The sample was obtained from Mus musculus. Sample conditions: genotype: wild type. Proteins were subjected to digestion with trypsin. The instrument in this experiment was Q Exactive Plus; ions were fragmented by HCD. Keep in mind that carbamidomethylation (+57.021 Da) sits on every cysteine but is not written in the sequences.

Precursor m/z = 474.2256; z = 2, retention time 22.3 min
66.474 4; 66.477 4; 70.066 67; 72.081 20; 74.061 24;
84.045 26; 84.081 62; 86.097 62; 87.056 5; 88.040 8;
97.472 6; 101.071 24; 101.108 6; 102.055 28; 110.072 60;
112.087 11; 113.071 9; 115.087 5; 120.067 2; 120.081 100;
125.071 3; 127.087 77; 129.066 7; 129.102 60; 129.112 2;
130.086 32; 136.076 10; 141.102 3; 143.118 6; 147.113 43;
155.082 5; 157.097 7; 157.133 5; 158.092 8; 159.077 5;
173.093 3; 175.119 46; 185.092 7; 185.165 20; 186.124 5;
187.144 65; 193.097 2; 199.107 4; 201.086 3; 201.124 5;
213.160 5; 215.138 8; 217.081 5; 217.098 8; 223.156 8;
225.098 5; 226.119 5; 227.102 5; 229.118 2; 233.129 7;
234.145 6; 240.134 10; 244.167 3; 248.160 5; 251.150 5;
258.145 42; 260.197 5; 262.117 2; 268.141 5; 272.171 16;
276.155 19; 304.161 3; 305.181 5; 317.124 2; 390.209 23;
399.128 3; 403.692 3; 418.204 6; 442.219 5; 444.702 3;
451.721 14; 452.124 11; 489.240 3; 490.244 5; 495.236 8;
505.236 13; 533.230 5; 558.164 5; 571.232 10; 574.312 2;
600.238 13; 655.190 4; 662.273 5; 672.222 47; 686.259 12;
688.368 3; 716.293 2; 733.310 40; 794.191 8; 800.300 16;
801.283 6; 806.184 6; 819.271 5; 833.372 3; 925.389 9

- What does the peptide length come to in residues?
  Number of residues: 8.

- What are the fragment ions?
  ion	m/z
y1+	175.119
y2+	304.161
y3+	418.204
y4+	533.230
y5+	662.273
y6+	733.310
b2+	215.138
y1-NH3+	158.092
a1+	74.061
a2+	187.144
immonium E-H2O	84.045
immonium L/I	86.097
immonium N	87.056
immonium D	88.040
immonium E	102.055
immonium R-NH3	112.087
immonium R	129.112

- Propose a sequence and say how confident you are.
  #1 TIAEDNER: high, 99%

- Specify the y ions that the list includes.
  y1, y2, y3, y4, y5 and y6.

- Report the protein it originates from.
  Dystonin (Dst, Q91ZU6), residues 5623 to 5630.

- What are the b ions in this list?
  b2.

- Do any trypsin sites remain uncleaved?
  The peptide contains none.